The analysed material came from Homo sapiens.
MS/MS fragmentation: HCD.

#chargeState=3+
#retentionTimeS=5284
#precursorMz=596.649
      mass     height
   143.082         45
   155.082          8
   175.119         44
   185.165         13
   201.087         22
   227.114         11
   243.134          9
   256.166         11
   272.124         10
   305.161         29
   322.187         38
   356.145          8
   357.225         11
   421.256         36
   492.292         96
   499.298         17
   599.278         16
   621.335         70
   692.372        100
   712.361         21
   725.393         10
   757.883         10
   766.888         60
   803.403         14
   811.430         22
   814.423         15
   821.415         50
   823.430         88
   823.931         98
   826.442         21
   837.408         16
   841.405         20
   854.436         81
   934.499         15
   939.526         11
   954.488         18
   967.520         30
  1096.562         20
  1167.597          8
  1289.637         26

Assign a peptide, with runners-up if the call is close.
(+43.01)-VLSRPEELEAEAVFR - secure, 99%

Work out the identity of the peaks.
143.082	b1
175.119	y1
201.087	int(EA)
243.134	int(EL)
256.166	b2
272.124	int(AEA)
305.161	y2-NH3
322.187	y2
356.145	int(PEE)
357.225	int(LSR)
421.256	y3
492.292	y4
499.298	b4
621.335	y5
692.372	y6
725.393	b6
757.883	y13-H2O^2
766.888	y13^2
803.403	y7-H2O
814.423	y14-H2O^2
821.415	y7
823.430	y14^2
823.931	y14^2+i
826.442	a7
837.408	b7-NH3
854.436	b7
934.499	y8
939.526	a8
967.520	b8
1096.562	b9
1167.597	b10
1289.637	y11